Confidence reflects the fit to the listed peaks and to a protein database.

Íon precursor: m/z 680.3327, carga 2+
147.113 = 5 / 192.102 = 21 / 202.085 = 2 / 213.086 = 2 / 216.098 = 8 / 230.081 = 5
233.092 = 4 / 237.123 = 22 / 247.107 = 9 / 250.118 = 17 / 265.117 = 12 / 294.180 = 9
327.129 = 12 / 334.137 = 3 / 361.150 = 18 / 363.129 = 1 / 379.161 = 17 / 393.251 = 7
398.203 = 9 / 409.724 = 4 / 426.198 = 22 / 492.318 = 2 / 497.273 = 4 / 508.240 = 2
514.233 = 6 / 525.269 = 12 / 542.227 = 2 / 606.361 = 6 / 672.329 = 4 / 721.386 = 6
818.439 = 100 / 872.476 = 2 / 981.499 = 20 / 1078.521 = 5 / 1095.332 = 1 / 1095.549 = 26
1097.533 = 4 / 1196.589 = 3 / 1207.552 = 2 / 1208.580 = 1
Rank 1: YTNYPDNVVFK
Chance of being right: 99%
Other candidates: n/a
Mods: none; Elemental formula: C64H90N14O19; Monoisotopic mass: 1358.6507 Da; Error: +0.1 ppm; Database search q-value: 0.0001; Protein: Pyruvate carboxylase, mitochondrial (PC, P11498); Measured neutral mass: 1358.651 Da; Termini: one end was not made by the enzyme; Residues whose order the peaks leave open: none
Peak labels:
147.113	y1
213.086	int PD
216.098	int TN
237.123	a2
247.107	b2-18
265.117	b2
294.180	y2
327.129	int PDN
361.150	b3-18
379.161	b3
393.251	y3
409.724	y7^2
426.198	int PDNV
492.318	y4
514.233	a4
525.269	int PDNVV
542.227	b4
606.361	y5
721.386	y6
818.439	y7
981.499	y8
1078.521	y9-17
1095.549	y9
1196.589	y10

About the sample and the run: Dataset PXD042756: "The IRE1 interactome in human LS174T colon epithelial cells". Material from Homo sapiens was analysed. Recorded for this sample: strain: LS174T; material: colon epithelial cell line. Peptides were generated by digestion with trypsin. Recorded on Q Exactive. Peaks come from MaxQuant's processed lists, in which most multiply charged fragments are given as 1+.